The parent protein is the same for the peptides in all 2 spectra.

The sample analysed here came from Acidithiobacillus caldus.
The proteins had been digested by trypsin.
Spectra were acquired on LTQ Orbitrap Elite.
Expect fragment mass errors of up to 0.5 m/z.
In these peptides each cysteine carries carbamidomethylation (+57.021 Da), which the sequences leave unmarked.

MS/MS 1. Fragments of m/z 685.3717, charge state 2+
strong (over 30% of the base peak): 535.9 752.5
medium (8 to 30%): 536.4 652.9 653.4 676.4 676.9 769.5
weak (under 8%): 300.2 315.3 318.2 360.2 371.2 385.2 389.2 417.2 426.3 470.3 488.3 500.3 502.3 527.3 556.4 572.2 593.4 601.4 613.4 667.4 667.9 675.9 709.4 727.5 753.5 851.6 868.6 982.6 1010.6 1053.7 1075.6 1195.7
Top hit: AIDAMVPVGRGQR
Confidence in the match: high
Fragment matches: 300.2 [b3], 360.2 [y3], 371.2 [b4], 385.2 [y7++], 500.3 [y9++], 502.3 [b5], 535.9 [y10++], 556.4 [y5-NH3], 593.4 [y11++], 601.4 [b6], 676.4 [parent-H2O++], 752.5 [y7-NH3], 753.5 [y7-NH3 M+1], 769.5 [y7], 851.6 [y8-NH3], 1010.6 [b10], 1195.7 [b12]

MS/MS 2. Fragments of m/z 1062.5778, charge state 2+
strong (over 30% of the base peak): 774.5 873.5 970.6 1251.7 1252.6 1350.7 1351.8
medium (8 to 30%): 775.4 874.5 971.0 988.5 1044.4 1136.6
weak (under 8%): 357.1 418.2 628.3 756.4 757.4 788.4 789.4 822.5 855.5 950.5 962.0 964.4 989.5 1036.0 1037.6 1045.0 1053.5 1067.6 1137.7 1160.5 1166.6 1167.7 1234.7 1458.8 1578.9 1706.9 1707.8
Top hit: IAPGVVERQSVDVPMQTGIK
Confidence in the match: high
Fragment matches: 418.2 [y4], 756.4 [y7-H2O], 774.5 [y7], 775.4 [y7 M+1], 822.5 [b8], 855.5 [y8-H2O], 873.5 [y8], 874.5 [y8 M+1], 950.5 [b9], 970.6 [y18++ or y9-H2O], 988.5 [y9], 989.5 [y9 M+1], 1037.6 [b10], 1053.5 [parent-H2O++], 1136.6 [b11], 1137.7 [b11 M+1], 1234.7 [b12-NH3], 1251.7 [b12], 1252.6 [b12 M+1], 1350.7 [b13], 1351.8 [b13 M+1], 1458.8 [y13], 1578.9 [b15], 1706.9 [b16], 1707.8 [b16 M+1]

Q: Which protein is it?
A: ATP synthase subunit alpha (atpA, A0A1E7YX58).

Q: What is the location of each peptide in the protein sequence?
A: IAPGVVERQSVDVPMQTGIK (133-152), AIDAMVPVGRGQR (153-165).

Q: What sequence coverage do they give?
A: 33 out of 514 residues (6%).